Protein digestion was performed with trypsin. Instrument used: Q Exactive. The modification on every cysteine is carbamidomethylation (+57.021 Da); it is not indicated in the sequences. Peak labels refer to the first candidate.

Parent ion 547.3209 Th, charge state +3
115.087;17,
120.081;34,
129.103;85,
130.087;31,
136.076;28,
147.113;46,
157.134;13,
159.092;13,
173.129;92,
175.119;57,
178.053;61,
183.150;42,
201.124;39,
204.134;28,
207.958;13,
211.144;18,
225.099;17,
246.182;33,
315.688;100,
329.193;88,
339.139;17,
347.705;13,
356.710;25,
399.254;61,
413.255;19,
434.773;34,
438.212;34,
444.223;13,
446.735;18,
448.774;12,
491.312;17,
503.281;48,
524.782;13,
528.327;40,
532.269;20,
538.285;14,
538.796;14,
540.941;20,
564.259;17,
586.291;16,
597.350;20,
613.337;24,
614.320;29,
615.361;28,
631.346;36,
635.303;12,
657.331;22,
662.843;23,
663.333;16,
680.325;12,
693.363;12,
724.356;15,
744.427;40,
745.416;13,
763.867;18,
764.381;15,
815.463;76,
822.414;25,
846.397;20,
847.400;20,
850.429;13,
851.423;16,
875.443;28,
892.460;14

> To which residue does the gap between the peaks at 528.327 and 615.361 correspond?
The interval measures 87.034 and matches serine (S), residue mass 87.032.

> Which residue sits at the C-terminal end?
K, that is, lysine.

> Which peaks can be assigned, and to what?
129.10 y1-H2O; 130.09 y1-NH3; 147.11 y1; 246.18 y2; 347.71 b7-H2O++; 356.71 b7++; 413.26 b8++; 448.77 b9++; 503.28 y5; 528.33 b5; 597.35 b6-H2O; 613.34 y6-H2O; 614.32 y6-NH3; 615.36 b6; 631.35 y6; 744.43 y7; 815.46 y8

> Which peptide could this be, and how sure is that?
SRVGKSPIALQGAEVK
Probability: 99%
Competing matches: none

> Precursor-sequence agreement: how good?
The theoretical m/z is 547.3212, which gives an error of -0.5 ppm.

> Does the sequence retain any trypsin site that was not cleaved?
Yes, 2; the enzyme did not cut after R2 and K5.

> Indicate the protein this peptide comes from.
Large ribosomal subunit protein uL6 (rplF, A0AA88Z7M0, Burkholderia cepacia), residues 2 to 17 (shared; other genes: 1).